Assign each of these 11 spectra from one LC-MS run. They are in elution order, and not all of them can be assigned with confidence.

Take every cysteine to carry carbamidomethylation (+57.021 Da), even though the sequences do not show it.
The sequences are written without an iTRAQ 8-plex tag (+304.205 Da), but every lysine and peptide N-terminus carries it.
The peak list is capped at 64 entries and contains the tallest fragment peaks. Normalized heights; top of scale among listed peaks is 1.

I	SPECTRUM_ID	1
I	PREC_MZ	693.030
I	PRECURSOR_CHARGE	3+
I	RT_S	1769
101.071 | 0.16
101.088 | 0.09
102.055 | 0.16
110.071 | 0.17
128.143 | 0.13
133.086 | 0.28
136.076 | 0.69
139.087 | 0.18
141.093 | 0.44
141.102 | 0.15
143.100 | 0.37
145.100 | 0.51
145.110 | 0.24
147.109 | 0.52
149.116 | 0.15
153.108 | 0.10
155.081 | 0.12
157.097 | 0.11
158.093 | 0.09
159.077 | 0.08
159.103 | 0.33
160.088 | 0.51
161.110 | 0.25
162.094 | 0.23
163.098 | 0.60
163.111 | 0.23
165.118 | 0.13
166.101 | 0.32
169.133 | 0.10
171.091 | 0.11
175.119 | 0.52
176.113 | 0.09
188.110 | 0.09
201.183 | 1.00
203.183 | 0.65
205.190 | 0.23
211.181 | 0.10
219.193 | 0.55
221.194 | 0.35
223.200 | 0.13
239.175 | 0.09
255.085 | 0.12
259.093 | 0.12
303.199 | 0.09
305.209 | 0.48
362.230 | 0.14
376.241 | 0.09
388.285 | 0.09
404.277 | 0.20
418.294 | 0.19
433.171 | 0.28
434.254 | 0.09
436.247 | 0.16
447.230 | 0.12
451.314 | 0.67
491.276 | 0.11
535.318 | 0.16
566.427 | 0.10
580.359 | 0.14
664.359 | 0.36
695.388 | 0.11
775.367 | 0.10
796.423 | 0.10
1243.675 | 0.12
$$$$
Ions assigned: 451.31 y1 +K, 580.36 y2 +E, 695.39 y3 +D, 796.42 y4 +T, 436.25 b1 +M, 535.32 b2 +V, 664.36 b3 +E, 102.06 imm. E, 136.08 imm. Y, 305.21 tag ion
Interpretation: MVEPGYDALTDEK as its M+1 isotope (0.85)
Formula: C77[13C]14H146N20[15N]2O30S

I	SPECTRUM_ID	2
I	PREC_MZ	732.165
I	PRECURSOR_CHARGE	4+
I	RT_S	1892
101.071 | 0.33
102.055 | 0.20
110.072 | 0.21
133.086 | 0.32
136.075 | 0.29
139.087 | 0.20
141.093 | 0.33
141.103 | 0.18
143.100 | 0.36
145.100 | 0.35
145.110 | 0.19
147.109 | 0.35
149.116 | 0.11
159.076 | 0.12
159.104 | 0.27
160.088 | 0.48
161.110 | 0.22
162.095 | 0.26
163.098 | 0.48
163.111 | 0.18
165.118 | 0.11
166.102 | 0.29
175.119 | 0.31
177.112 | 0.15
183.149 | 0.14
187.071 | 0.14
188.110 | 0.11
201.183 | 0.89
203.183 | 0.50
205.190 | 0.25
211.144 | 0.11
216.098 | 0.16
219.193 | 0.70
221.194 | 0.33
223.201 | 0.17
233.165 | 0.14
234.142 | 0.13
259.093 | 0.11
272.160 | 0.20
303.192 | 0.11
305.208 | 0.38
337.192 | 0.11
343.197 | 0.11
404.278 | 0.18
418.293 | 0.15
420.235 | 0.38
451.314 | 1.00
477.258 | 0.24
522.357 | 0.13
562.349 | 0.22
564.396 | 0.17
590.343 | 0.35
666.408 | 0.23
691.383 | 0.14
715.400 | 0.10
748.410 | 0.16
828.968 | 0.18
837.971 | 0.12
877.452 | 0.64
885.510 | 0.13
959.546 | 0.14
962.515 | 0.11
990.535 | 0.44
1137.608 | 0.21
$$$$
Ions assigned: 451.31 y1 +K, 666.41 y3 +SQ, 837.97 y12++, 420.24 b1 +D, 477.26 b2 +G, 590.34 b3 +I, 691.38 b4 +T, 748.41 b5 +G, 877.45 b6 +E, 990.54 b7 +L, 1137.61 b8 +F, 715.40 y10-H2O++, 828.97 y12-H2O++, 885.51 y13-H2O++, 562.35 a3, 272.16 GIT internal, 101.07 imm. Q, 102.06 imm. E
Interpretation: DGITGELFIVQARPETVQSQK as its M+1 isotope (0.99)
Formula: C115[13C]14H214N34[15N]2O40

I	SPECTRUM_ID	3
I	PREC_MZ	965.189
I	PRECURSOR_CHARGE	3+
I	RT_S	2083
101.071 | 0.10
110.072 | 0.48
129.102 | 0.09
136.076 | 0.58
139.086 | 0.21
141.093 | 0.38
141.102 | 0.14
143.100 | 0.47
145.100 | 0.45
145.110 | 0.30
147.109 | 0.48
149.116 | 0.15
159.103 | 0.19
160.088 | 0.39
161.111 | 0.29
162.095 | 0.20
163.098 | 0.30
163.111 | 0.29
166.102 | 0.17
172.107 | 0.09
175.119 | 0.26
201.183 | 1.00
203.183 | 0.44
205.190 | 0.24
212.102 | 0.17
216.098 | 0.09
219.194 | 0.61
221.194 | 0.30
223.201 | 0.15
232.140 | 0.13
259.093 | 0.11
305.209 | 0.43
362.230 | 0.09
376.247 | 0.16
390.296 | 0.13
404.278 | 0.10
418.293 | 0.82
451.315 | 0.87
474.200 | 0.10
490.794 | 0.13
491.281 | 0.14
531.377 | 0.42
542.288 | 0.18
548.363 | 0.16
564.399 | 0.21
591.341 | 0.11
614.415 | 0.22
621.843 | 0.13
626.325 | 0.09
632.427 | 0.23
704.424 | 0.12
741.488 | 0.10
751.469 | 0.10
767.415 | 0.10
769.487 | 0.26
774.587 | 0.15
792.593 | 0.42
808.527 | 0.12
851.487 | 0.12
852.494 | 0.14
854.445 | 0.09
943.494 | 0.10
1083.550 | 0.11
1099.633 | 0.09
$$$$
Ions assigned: 451.32 y1 +K, 564.40 y2 +I, 808.53 y4 +ML, 418.29 b1 +I, 531.38 b2 +I, 632.43 b3 +T, 769.49 b4 +H, 490.79 b6++ +PN, 621.84 b8++ +FN(+0.98), 614.42 b3-H2O, 751.47 b4-H2O, 376.25 b4-H2O++, 390.30 a1, 741.49 a4, 474.20 PNFN(+0.98) internal, 110.07 imm. H, 305.21 tag ion
Interpretation: IITHPNFN(+0.98)GN(+0.98)TLDNDIMLIK (0.50); or IITHPNFN(+0.98)GNTLDN(+0.98)DIMLIK (0.30)
Same sequence; the site is what is uncertain.

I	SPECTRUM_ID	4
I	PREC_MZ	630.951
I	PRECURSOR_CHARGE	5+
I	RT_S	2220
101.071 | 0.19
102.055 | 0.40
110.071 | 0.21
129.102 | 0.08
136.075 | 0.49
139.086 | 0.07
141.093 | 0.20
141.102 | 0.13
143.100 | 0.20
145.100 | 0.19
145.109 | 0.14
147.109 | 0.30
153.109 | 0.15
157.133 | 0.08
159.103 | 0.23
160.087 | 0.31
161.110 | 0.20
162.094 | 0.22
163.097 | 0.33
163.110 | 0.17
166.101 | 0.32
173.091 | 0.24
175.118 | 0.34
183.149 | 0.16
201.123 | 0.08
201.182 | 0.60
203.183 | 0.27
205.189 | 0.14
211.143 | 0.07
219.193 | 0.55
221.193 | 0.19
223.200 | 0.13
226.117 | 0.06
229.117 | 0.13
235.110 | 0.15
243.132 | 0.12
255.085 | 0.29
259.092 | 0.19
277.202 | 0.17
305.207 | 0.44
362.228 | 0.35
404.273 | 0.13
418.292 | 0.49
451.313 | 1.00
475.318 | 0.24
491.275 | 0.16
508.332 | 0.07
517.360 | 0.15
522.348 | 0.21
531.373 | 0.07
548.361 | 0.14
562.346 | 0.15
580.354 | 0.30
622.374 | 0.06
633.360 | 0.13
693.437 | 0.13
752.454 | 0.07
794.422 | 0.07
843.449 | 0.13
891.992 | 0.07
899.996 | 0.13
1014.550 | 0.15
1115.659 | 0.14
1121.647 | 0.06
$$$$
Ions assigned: 451.31 y1 +K, 580.35 y2 +E, 693.44 y3 +L, 362.23 b1 +G, 475.32 b2 +I, 562.35 b3 +S, 843.45 b13++, 900.00 b14++ +I, 101.07 imm. Q, 102.06 imm. E, 305.21 tag ion
Interpretation: GISQENASLRPEVILDETEALEK as its M+1 isotope (0.90)
Formula: C122[13C]14H229N35[15N]2O47

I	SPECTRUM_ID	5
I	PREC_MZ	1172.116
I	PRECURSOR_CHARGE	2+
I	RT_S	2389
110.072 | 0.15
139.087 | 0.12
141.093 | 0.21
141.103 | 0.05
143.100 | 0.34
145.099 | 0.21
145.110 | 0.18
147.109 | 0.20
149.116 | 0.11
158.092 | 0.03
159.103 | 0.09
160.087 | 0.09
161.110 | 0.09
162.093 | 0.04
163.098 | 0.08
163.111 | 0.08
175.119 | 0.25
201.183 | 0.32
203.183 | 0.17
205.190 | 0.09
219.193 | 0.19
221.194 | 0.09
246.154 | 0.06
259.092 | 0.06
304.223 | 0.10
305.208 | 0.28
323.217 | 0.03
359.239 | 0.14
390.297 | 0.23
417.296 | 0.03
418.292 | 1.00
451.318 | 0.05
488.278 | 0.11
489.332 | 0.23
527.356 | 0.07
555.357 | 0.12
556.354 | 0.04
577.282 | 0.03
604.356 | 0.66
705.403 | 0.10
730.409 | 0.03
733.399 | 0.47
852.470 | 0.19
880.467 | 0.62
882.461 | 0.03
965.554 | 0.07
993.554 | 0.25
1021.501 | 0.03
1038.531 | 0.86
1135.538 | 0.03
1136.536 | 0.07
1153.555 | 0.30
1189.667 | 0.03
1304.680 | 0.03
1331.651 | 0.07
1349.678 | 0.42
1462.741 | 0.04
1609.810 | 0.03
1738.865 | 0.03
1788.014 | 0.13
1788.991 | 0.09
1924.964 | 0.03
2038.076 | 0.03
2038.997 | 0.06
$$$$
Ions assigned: 175.12 y1 +R, 246.15 y2 +A, 359.24 y3 +L, 488.28 y4 +E, 730.41 y6 +LE, 1038.53 y9 +GHN, 1153.56 y10 +N(+0.98), 577.28 y10++, 1349.68 y12 +PV, 1462.74 y13 +I, 1609.81 y14 +F, 1738.87 y15 +E, 1924.96 y17 +AD, 418.29 b1 +L, 489.33 b2 +A, 604.36 b3 +D, 733.40 b4 +E, 880.47 b5 +F, 993.55 b6 +I, 1189.67 b8 +PV, 1304.68 b9 +N(+0.98), 158.09 y1-NH3, 1021.50 y9-NH3, 1135.54 y10-H2O, 1136.54 y10-NH3, 1331.65 y12-H2O, 390.30 a1, 705.40 a4, 852.47 a5, 965.55 a6, 259.09 EE internal, 110.07 imm. H
Interpretation: LADEFIPVN(+0.98)GHNLEELAR as its M+1 isotope (0.90)
Formula: C97[13C]7H164N27[15N]O33

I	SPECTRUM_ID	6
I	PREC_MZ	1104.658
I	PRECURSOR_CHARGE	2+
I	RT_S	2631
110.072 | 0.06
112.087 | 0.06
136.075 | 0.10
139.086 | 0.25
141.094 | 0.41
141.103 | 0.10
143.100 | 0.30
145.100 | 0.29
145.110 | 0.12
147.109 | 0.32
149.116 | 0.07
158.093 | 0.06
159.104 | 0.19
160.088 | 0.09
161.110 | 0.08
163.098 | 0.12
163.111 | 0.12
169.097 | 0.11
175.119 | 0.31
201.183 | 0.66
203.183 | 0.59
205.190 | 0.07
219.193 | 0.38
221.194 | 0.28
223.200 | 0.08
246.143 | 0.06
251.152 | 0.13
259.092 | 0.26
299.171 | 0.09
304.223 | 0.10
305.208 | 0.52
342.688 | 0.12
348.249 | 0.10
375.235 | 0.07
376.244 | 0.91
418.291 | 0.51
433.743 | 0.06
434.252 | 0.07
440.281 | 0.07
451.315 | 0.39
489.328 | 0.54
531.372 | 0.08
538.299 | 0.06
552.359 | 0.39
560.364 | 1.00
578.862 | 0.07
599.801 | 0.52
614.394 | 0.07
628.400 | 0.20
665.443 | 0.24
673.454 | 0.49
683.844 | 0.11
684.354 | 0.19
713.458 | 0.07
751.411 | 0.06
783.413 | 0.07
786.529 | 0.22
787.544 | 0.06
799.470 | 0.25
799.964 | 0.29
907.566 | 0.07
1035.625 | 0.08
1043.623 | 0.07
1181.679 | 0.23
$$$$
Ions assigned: 451.32 y1 +K, 552.36 y2 +T, 665.44 y3 +I, 907.57 y5 +EI, 1035.63 y6 +Q, 376.24 b1 +A, 489.33 b2 +L, 560.36 b3 +A, 786.53 b5 +IL, 1043.62 b7 +QE, 348.25 a1, 305.21 tag ion
Interpretation: ALAILQEEQEIITK as its M+1 isotope (0.99)
Formula: C85[13C]14H171N23[15N]2O30

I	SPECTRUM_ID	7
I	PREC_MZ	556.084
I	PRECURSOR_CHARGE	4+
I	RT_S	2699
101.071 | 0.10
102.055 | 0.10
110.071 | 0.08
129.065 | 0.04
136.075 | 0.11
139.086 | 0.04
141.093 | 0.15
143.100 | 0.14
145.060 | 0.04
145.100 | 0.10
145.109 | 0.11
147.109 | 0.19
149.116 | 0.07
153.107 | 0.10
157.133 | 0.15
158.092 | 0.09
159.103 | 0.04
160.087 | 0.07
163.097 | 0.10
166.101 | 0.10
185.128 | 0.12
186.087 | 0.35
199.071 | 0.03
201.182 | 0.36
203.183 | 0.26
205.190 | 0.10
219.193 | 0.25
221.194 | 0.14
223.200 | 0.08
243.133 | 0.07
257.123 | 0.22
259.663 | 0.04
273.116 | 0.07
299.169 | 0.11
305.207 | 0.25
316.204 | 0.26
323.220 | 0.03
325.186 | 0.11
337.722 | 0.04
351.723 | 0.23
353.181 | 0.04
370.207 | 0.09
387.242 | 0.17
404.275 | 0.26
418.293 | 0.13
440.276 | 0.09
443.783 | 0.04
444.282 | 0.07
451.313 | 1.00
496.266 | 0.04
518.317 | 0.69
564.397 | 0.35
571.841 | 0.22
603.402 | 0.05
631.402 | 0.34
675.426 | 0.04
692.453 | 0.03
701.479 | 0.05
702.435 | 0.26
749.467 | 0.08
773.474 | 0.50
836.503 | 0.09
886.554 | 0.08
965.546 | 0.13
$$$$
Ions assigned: 451.31 y1 +K, 564.40 y2 +L, 692.45 y3 +Q, 749.47 y4 +G, 836.50 y5 +S, 965.55 y6 +E, 404.28 b1 +V, 518.32 b2 +N, 631.40 b3 +I, 702.44 b4 +A, 773.47 b5 +A, 886.55 b6 +I, 675.43 y3-NH3, 603.40 a3, 257.12 ANA internal, 273.12 SGQ internal, 299.17 NIA internal, 101.07 imm. Q, 102.06 imm. E, 305.21 tag ion
Interpretation: VNIAAIANAIESGQLK as its M+1 isotope (0.98)
Formula: C84[13C]14H170N26[15N]2O29

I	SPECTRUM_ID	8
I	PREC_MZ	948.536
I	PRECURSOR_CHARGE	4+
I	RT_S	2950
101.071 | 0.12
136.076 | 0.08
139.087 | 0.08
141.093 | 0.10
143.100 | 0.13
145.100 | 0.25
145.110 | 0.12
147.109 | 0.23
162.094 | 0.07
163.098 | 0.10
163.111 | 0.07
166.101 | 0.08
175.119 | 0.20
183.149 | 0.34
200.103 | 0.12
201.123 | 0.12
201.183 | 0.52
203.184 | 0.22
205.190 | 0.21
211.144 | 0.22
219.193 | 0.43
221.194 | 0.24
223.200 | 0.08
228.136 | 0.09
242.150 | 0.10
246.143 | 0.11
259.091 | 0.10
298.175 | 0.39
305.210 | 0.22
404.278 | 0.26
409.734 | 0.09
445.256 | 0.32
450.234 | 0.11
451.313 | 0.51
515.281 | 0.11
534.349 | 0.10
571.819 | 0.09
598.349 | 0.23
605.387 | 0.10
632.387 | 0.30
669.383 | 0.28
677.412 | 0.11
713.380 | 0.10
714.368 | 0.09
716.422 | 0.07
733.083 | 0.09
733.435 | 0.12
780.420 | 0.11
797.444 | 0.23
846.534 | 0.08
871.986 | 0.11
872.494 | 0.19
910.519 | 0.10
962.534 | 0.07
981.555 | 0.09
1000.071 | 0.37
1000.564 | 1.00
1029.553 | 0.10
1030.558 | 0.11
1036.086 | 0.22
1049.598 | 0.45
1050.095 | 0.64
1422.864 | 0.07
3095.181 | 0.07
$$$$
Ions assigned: 451.31 y1 +K, 598.35 y2 +M(+15.99), 669.38 y3 +A, 797.44 y4 +Q, 910.52 y5 +I, 981.56 y6 +A, 404.28 b1 +V, 632.39 b3 +LN(+0.98), 1000.07 b13++, 1049.60 b14++ +V, 534.35 y2-CH4SO, 605.39 y3-CH4SO, 780.42 y4-NH3, 846.53 y5-CH4SO, 962.53 b12-H2O++, 298.18 PIS internal, 101.07 imm. Q, 136.08 imm. Y, 305.21 tag ion, 1050.10 b14++ isotope
Interpretation: VLN(+0.98)GLKETYNSLGVPISSTVQAIQAM(+15.99)K (0.85)
Formula: C147[13C]21H284N41[15N]3O51S

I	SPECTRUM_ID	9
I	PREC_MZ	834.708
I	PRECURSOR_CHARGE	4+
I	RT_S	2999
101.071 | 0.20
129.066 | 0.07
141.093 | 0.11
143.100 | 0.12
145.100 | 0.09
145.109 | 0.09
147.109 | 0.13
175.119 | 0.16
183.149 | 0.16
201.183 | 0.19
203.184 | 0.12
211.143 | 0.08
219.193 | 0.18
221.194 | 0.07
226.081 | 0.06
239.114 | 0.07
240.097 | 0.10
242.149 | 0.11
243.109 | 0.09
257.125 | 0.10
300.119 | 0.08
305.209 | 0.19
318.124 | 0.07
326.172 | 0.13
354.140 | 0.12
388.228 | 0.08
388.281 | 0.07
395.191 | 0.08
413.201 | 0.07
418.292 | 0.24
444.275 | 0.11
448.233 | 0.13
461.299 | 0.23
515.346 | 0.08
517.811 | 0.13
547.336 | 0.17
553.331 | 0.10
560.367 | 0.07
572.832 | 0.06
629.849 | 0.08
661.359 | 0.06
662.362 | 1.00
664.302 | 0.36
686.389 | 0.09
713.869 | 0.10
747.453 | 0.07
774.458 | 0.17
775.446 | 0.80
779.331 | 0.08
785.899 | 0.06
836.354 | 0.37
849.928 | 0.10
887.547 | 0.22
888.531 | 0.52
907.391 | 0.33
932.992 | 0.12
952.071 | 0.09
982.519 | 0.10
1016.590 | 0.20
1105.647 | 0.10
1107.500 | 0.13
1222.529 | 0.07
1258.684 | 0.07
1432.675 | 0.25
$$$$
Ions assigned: 175.12 y1 +R, 448.23 y3 +LC, 664.30 y5 +SE, 779.33 y6 +D, 836.35 y7 +G, 907.39 y8 +A, 1107.50 y10 +SL, 1222.53 y11 +D, 1432.68 y13 +PI, 932.99 y14++ +K, 982.52 y15++ +V, 418.29 b1 +L, 547.34 b2 +E, 662.36 b3 +D, 775.45 b4 +I, 888.53 b5 +I, 1016.59 b6 +Q, 1258.68 b8 +QN, 952.07 b11++ +LVK, 318.12 y2-NH3, 1105.65 b14-H2O++, 747.45 a4, 129.07 AG internal, 183.15 PI-CO internal, 211.14 PI internal, 242.15 IQ internal, 243.11 QN internal, 257.13 QQ internal, 326.17 PID internal, 413.20 PIDS internal, 101.07 imm. Q, 305.21 tag ion
Interpretation: LEDIIQQNLVKPIDSLAGDSELCR as its M+1 isotope (0.99)
Formula: C130[13C]14H244N38[15N]2O47S

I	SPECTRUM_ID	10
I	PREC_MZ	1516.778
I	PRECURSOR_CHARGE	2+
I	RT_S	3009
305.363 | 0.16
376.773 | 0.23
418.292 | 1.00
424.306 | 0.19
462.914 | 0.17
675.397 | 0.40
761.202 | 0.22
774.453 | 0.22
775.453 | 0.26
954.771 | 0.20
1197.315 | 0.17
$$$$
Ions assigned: 418.29 b1 +L, 675.40 b4 +AGE, 774.45 b5 +V, 775.45 b5 isotope
Interpretation: LAGEVIFAVTDTVGAGSPASQAAM(+15.99)QYR as its M+2 isotope (0.55)

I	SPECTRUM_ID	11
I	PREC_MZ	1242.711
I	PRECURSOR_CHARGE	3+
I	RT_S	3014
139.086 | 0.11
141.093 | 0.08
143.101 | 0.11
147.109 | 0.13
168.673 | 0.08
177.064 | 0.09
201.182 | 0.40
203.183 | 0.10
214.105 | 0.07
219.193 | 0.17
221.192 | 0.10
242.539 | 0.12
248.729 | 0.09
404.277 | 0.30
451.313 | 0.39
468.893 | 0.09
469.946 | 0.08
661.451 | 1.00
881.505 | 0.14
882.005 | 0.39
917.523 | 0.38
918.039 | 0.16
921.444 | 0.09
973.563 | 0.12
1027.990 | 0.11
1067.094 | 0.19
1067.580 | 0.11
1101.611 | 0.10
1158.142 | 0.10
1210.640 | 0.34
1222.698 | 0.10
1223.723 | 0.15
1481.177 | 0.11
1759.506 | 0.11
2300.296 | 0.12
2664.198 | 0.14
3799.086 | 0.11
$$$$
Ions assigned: 451.31 y1 +K, 661.45 y3 +PL, 404.28 b1 +V, 881.51 b11++, 973.56 b13++ +AI, 1158.14 b17-NH3++, 882.01 b11++ isotope
Interpretation: VGEEAKPLLTDAIADSILSETMAVPLK as its M+2 isotope (0.60)

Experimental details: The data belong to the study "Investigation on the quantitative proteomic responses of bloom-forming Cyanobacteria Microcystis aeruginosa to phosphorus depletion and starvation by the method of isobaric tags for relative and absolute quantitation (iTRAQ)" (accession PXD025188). The sample material stems from Microcystis aeruginosa. Cells ground in liquid nitrogen, TCA/acetone precipitation, SDT lysis, FASP trypsin digestion, 8-plex iTRAQ labelling, pooled, SCX fractionation into 15 fractions, C18 nanoLC-MS/MS (60 min) on Q Exactive, positive mode, top-10 HCD. Sample conditions: strain: FACHB-905; material: cells; medium: BG-11 with varied phosphorus; time: 7 days; mixed conditions: phosphorus 5.4 mg/L (2 replicates), 0.054 mg/L (3 replicates), 0 mg/L (3 replicates); fraction: SCX fraction 9. Enzyme: trypsin. MS2 spectra: HCD, acquired on Q Exactive HF.